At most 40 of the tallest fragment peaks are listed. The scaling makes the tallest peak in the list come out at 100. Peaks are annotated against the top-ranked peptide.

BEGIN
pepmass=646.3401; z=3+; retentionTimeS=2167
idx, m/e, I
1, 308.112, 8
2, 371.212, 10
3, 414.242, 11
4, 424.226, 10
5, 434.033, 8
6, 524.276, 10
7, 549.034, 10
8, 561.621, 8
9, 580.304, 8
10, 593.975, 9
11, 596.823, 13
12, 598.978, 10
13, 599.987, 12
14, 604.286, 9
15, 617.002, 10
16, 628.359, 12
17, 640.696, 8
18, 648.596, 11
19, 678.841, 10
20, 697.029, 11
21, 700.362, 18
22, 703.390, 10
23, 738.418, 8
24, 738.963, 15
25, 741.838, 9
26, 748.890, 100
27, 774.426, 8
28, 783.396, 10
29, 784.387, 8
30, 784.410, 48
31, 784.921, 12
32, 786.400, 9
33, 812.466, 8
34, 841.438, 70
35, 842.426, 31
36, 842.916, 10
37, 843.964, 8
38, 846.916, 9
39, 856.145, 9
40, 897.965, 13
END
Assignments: [(786.400, "y(6)"), (700.362, "y(11) 2+"), (748.890, "y(12) 2+"), (784.410, "y(13) 2+"), (841.438, "y(14) 2+"), (897.965, "y(15) 2+"), (424.226, "b(5)-NH3")]
Peptide call: AALNAPIQRTDFGIFRM[+15.9949]
Confidence: 0.90
Mods: oxidation on M17
Molecular formula: C86H137N25O24S
Monoisotopic mass: 1935.9989 Da
Intensity explained: 44%
Bond coverage: 6 of 16
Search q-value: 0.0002
Protein match: Methylcrotonoyl-CoA carboxylase beta chain, mitochondrial (Mccc2, Q3ULD5)
Measured neutral mass: 1935.998 Da

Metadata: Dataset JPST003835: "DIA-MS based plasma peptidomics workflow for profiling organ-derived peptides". The sample is from Mus musculus. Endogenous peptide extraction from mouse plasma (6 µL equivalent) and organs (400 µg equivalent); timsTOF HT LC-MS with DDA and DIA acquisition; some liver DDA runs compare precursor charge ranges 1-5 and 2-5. Recorded for this sample: material: liver; extract: endogenous peptide extract. Which protease was used? None; the peptides were measured undigested. Acquired on timsTOF HT.